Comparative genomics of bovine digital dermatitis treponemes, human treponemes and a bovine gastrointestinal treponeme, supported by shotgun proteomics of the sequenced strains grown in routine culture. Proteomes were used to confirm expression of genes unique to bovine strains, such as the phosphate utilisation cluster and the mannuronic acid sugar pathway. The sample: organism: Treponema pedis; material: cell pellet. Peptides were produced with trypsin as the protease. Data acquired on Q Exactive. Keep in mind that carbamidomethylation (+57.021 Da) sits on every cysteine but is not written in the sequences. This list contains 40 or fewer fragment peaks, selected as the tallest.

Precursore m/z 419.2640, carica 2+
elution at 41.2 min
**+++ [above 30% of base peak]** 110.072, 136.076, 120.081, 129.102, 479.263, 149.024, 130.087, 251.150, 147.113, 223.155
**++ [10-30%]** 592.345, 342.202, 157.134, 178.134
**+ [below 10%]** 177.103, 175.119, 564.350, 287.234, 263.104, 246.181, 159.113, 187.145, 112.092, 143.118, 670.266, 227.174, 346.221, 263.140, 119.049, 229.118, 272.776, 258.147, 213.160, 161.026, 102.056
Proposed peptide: HLLDLVK (strong)
Modifications: none; Precursor mass error: +1.7 ppm; Backbone bonds with an ion: 4 of 6; Source protein: Metal dependent phosphohydrolase (TPE_1432, S5ZMV1); Residues: 12-18; Measured neutral mass: 836.513 Da; Order not fixed by the main ion series: H1-L2, L3-D4
Annotated peaks: 110.072 is H immonium, 129.102 is y1-18, 130.087 is y1-17, 147.113 is y1, 213.160 is int(LV), 223.155 is a2, 227.174 is int(LL), 229.118 is int(LD), 246.181 is y2, 251.150 is b2, 342.202 is int(LLD), 346.221 is b3-18, 479.263 is b4, 564.350 is a5, 592.345 is b5